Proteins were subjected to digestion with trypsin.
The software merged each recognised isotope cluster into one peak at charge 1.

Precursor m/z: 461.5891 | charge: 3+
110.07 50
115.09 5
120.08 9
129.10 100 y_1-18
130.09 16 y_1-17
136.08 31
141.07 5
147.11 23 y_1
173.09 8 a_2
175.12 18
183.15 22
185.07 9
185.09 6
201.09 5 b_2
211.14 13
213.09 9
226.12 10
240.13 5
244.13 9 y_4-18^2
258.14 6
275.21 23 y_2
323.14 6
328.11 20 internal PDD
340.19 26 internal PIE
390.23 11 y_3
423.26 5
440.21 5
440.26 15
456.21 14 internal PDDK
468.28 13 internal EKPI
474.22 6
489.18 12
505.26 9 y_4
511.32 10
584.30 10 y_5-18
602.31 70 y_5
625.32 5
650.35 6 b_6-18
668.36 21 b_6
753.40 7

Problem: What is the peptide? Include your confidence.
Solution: AEKPIEIPDDKK
Confidence: firm, 99%

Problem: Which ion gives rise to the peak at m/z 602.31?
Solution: m/z 602.31 is assigned as y_5, that is, the last 5 residues (PDDKK), charge 1+.

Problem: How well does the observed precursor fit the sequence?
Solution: Against the calculated m/z of 461.5890, the error is +0.1 ppm.

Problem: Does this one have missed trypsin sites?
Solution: Yes: after K11 (1 in all).